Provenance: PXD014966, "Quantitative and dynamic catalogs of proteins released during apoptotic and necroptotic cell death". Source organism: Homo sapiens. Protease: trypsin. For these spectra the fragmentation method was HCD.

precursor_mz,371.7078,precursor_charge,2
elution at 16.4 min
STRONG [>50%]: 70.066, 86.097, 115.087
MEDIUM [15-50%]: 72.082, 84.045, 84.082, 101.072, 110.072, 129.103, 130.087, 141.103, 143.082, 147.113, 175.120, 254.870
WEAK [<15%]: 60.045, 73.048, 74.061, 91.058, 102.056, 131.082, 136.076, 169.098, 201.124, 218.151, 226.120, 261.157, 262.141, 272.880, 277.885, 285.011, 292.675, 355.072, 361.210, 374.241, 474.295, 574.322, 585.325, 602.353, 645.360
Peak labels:
y1 +K: 147.11
y2 +A: 218.15
y6: 574.32
y7 +A: 645.36
b2 +PA: 169.10
b3 +G: 226.12
y1-H2O: 129.10
y1-NH3: 130.09
y2-NH3: 201.12
a2: 141.10
imm P: 70.07
imm K-NH3: 84.08
imm L/I: 86.10
Possible sequences:
1. PAGADLAK [0.99]
Modified residues: none
Elemental formula: C32H55N9O11
Error: -1.4 ppm
Intensity explained: 51%
Backbone bonds with an ion: 5 of 7
Protein's organism: Homo sapiens
Precursor neutral mass: 741.401 Da